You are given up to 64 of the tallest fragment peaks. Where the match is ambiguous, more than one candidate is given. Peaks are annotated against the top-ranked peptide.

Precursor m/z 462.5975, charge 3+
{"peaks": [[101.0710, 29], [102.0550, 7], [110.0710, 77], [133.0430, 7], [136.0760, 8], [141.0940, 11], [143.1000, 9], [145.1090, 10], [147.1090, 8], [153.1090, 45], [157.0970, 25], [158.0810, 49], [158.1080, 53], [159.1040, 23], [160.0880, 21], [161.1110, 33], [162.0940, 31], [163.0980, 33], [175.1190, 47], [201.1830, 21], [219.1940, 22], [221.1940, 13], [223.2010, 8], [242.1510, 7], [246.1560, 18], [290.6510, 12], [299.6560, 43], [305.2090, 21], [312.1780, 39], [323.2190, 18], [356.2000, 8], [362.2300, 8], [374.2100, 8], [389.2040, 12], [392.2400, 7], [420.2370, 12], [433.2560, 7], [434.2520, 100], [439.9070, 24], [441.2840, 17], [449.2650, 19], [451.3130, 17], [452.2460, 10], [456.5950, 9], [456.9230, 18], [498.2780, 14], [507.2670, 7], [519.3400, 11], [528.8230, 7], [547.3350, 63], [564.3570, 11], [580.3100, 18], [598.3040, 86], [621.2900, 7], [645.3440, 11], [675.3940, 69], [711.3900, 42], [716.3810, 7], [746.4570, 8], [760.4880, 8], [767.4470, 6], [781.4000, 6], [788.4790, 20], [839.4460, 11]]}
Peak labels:
y1	175.1190
y2	246.1560
y3	374.2100
y5	598.3040
y5++	299.6560
y6	711.3900
y6++	356.2000
y7	839.4460
b1	434.2520
b2	547.3350
b3	675.3940
b4	788.4790
y5-H2O++	290.6510
b6-NH3++	498.2780
a2	519.3400
a4	760.4880
p-H2O+++	456.5950
p-NH3+++	456.9230
internal-LQ	242.1510
imm. Q	101.0710
imm. E	102.0550
imm. H	110.0710
whole tag	305.2090
Putative peptide: [iTRAQ8plex]-ELQLHSQAR (0.99)
Formula: C52[13C]7H100N19[15N]O18
Precursor error: -1.7 ppm
Share of listed intensity explained: 51%
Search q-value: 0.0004
From protein: Nucleoprotein TPR/MLP1 domain-containing protein (PHATRDRAFT_35556, B7FZR5)
Protein positions: 1024-1032
Order not shown by the fragments: H5-S6

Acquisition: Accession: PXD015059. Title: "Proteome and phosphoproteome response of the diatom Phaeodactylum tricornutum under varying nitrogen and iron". The sample derives from Phaeodactylum tricornutum. The digestion used trypsin. Data acquired on LTQ Orbitrap Velos.